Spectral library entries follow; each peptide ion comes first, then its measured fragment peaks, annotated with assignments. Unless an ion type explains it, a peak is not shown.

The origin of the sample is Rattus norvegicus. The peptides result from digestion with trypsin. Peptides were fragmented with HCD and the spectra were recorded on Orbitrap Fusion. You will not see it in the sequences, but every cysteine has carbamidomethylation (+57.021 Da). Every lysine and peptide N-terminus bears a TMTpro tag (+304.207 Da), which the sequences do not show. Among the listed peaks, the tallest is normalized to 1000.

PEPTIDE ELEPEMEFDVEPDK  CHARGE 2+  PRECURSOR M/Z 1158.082
{"mz": 199.108, "i": 47} int(EP-CO)
{"mz": 227.103, "i": 96} int(EP)
{"mz": 261.090, "i": 40} int(EM)
{"mz": 305.214, "i": 336} whole tag
{"mz": 358.143, "i": 68} int(PEM)
{"mz": 406.262, "i": 176} a1+
{"mz": 434.257, "i": 815} b1+
{"mz": 451.320, "i": 840} y1+
{"mz": 487.185, "i": 116} int(EPEM)
{"mz": 519.346, "i": 89} a2+
{"mz": 547.341, "i": 430} b2+
{"mz": 566.347, "i": 53} y2+
{"mz": 648.388, "i": 163} a3+
{"mz": 663.399, "i": 1000} y3+
{"mz": 676.383, "i": 951} b3+
{"mz": 749.280, "i": 96} int(PEMEFD)
{"mz": 774.432, "i": 149} y4-H2O+
{"mz": 792.442, "i": 172} y4+
{"mz": 874.483, "i": 42} y5-NH3+
{"mz": 891.510, "i": 127} y5+
{"mz": 902.479, "i": 177} b5+
{"mz": 1006.535, "i": 87} y6+
{"mz": 1033.521, "i": 61} b6+
{"mz": 1153.607, "i": 52} y7+
{"mz": 1162.561, "i": 75} b7+
{"mz": 1163.565, "i": 80} b7+ iso1
{"mz": 1424.655, "i": 82} b9+
{"mz": 1524.729, "i": 60} y10-H2O+
Match confidence: 0.99